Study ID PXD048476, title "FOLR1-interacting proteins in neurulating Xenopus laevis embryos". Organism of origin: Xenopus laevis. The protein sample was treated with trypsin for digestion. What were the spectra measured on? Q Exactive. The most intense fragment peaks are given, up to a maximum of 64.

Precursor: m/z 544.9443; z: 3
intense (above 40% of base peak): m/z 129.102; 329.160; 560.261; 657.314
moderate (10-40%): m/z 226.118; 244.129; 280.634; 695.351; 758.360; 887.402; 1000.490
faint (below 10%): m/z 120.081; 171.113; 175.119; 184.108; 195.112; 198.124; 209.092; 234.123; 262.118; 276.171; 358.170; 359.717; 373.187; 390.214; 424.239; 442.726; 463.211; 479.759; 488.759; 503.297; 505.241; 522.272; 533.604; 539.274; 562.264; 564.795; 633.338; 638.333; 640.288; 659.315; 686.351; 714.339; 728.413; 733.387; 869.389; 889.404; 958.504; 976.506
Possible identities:
1) DKNFKIETPPC(+57.02)QR	0.99
Calculated mass: 1631.8090 Da; Explained intensity: 80%; Cleavages seen: 10 of 12; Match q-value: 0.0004; Neutral mass: 1631.811 Da
Fragment ions:
175.119 y1 +R
463.211 y3 +C(+57.02)Q
560.261 y4 +P
280.634 y4(2+)
657.314 y5 +P
329.160 y5(2+)
758.360 y6 +T
887.402 y7 +E
1000.490 y8 +I
564.795 y9(2+) +K
638.333 y10(2+) +F
695.351 y11(2+) +N
244.129 b2 +DK
358.170 b3 +N
505.241 b4 +F
633.338 b5 +K
976.506 b8 +IET
488.759 b8(2+)
640.288 y5-NH3
869.389 y7-H2O
686.351 y11-H2O(2+)
226.118 b2-H2O
728.413 b6-H2O
958.504 b8-H2O
539.274 p-NH3(3+)
195.112 internal PP
234.123 internal NF-CO
262.118 internal NF
276.171 internal FK
390.214 internal KNF
503.297 internal NFKI
120.081 Imm-F